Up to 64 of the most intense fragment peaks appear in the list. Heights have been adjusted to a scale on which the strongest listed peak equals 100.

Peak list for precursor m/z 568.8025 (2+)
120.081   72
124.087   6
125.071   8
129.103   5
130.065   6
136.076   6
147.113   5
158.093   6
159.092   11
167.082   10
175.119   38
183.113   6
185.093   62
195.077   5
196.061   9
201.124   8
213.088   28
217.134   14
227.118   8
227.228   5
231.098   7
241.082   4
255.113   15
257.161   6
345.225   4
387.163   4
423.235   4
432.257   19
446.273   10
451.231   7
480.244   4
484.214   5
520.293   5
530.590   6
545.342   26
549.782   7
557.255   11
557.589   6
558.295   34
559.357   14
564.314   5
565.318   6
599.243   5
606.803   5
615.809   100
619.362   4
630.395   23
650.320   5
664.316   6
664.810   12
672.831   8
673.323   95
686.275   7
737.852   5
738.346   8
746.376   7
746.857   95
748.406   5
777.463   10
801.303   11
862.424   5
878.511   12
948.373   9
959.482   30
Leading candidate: EETFALATVR
Conf.: confident, 99%
Runners-up: n/a
Formula: C50H81N13O17
Mass error: +2.7 ppm
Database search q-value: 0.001
Protein match: Coatomer subunit gamma-2 (copg2, Q9PUE4)
Protein positions: 785-794
Neutral mass: 1135.590 Da
Order not fixed by the main ion series: A7-V9
Ions assigned:
y1 175.12
y4 446.27
y5 559.36
y6 630.40
y7 777.46
y8 878.51
y1-17 158.09
y2-17 257.16
b2-18 241.08
b6-18 673.32
a2 231.10
imm. F 120.08

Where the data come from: Sample species: Danio rerio. Anti-GFP agarose immunoprecipitation from oocyte or embryo lysates, on-bead tryptic digestion; nanoLC (PepMap C18, 120 min gradient) on Orbitrap Exploris 480 or Orbitrap Eclipse with FAIMS, data-dependent acquisition. The proteins underwent trypsin digestion. Method used for fragmentation: HCD.